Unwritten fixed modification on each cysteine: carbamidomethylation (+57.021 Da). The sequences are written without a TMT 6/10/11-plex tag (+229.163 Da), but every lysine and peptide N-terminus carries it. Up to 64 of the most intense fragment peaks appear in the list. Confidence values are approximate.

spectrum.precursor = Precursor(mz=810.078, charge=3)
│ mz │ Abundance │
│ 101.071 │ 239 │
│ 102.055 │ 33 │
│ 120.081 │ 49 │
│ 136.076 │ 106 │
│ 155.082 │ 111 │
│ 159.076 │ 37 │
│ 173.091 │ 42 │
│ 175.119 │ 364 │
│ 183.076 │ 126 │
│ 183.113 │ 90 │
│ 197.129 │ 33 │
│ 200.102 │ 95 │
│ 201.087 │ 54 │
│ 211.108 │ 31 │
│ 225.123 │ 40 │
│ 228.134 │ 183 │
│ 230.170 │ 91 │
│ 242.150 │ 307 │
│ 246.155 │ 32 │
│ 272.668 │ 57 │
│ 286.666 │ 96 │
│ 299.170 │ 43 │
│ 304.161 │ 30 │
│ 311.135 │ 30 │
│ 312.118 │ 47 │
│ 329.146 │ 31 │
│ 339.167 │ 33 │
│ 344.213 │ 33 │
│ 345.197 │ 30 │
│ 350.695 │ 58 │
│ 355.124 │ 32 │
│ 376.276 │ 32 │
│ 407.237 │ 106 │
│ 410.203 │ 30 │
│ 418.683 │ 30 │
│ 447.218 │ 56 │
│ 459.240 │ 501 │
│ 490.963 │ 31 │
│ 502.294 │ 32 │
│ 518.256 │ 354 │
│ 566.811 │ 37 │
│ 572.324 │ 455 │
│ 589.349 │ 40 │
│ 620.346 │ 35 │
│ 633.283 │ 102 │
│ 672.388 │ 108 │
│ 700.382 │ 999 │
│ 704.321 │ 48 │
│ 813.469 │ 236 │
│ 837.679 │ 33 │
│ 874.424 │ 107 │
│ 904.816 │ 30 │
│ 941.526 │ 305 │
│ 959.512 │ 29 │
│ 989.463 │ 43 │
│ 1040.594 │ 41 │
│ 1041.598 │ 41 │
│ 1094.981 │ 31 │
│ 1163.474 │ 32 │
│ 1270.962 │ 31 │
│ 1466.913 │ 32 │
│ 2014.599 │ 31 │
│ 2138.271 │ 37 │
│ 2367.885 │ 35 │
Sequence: NDLQLQVQAEAEGLADAEER
Certainty: 0.99
Mods: only the fixed ones
Calculated monoisotopic mass: 2427.2081 Da
Share of listed intensity explained: 66%
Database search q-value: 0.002
Protein: Myosin-2 (Myh2, G3UW82)
Location: 892-911
Fragment ions: [(101.071, "immonium Q"), (102.055, "immonium E"), (173.091, "int AE-CO"), (175.119, "y1"), (183.076, "int AE-H2O"), (200.102, "int QA"), (201.087, "int AE"), (228.134, "int QV"), (230.170, "cleaved tag"), (242.150, "int LQ"), (299.170, "int VQA"), (304.161, "y2"), (311.135, "int QAE-H2O"), (329.146, "int QAE"), (344.213, "b1"), (459.240, "b2"), (572.324, "b3"), (672.388, "a4"), (700.382, "b4"), (813.469, "b5"), (941.526, "b6"), (1040.594, "b7"), (1041.598, "b7 isotope")]

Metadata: Sample from Mus musculus. Recorded for this sample: strain: C57BL/6 background; material: tibialis anterior muscle; health: mixed: healthy and Duchenne muscular dystrophy models; multiplexed genotypes: wild type, mdx, mdx52 (3 mice each); fraction: IEF fraction 01. Protease for the digest: trypsin. How were the spectra acquired? On Q Exactive, using HCD.